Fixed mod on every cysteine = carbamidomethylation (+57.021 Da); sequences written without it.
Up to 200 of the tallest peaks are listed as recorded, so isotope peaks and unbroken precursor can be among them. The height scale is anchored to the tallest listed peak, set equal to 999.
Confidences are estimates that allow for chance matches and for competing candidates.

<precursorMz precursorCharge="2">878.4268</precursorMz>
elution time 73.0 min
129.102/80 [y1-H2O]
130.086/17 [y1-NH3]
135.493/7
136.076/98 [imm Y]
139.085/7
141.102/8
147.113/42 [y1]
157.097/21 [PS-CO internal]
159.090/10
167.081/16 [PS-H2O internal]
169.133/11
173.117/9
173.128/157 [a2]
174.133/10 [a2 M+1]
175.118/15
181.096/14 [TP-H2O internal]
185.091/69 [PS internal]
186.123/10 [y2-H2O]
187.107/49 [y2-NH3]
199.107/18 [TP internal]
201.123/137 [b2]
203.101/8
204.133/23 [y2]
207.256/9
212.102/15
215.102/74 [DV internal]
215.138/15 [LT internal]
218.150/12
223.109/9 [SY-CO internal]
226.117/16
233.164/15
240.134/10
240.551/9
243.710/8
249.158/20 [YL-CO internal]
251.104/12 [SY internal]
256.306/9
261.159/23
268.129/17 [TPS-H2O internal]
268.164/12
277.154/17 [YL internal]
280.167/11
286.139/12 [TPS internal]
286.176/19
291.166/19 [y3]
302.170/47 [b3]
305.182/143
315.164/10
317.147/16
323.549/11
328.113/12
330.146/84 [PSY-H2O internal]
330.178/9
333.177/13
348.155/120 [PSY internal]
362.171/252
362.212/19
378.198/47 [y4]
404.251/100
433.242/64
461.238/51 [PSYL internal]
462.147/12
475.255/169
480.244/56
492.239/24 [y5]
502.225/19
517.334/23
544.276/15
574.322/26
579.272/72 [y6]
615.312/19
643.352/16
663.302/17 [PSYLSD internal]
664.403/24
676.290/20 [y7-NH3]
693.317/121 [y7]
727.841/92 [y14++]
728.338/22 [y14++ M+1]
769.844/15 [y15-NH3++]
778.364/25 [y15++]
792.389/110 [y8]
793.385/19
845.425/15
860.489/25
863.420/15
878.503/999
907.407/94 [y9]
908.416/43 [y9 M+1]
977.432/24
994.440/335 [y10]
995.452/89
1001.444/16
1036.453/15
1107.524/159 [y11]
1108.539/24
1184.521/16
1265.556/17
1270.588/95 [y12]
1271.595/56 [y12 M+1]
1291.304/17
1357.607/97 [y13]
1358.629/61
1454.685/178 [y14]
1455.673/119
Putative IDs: {"SLTPSYLSDVNSNSSGK": "99%"}
Monoisotopic mass: 1754.8323 Da | Share of listed intensity explained: 51% | Backbone bonds with an ion: 15 of 16 | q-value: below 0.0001 | Organism: Mytilus edulis | Neutral mass: 1754.839 Da

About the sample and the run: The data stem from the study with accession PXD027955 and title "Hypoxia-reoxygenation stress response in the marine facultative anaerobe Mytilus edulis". Material from Mytilus edulis was analysed. Recorded for this sample: material: digestive gland mitochondria; extract: phosphoprotein enrichment; treatment: hypoxia-reoxygenation (10 min anoxia, 15 min reoxygenation). Proteolysis was carried out with trypsin. Instrument used: Q Exactive.